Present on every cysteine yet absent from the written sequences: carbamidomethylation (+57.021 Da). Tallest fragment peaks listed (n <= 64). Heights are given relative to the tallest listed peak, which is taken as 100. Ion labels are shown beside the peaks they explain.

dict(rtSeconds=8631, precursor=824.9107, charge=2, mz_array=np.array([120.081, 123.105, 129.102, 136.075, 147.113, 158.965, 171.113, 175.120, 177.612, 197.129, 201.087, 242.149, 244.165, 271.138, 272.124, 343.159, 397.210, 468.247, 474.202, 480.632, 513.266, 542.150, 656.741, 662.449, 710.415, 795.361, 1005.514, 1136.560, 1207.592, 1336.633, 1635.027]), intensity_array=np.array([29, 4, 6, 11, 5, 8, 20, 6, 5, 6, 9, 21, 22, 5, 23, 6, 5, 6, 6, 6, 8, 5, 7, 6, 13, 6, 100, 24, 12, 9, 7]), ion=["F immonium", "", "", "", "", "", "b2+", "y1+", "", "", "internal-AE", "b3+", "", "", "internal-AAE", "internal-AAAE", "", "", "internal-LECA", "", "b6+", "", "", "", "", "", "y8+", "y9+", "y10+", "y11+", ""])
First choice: VAAAEAMPFLLECAR (99%)
Mods: only the fixed ones
Formula: C72H117N19O21S2
Calculated mass: 1647.8113 Da
Precursor mass error: -2.7 ppm
Source protein: Ran-binding protein 6 (Ranbp6, Q8BIV3)
Location: 729-743
Organism: Mus musculus
Measured neutral mass: 1647.807 Da
Order not shown by the fragments: V1-A2, P8-A14

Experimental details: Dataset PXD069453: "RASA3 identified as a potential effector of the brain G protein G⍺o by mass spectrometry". Source organism: Mus musculus. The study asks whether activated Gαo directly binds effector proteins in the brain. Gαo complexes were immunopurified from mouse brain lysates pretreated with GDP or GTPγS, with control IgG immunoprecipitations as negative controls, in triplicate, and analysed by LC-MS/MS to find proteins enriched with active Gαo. Sample details: material: whole brain lysate immunoprecipitate; treatment: anti-Gαo IP, GTPγS; dose: 100 µM nucleotide; extract: gel plug in-gel tryptic digest. Protein digestion was performed with trypsin. Note that the data were acquired on Q Exactive Plus with HCD fragmentation.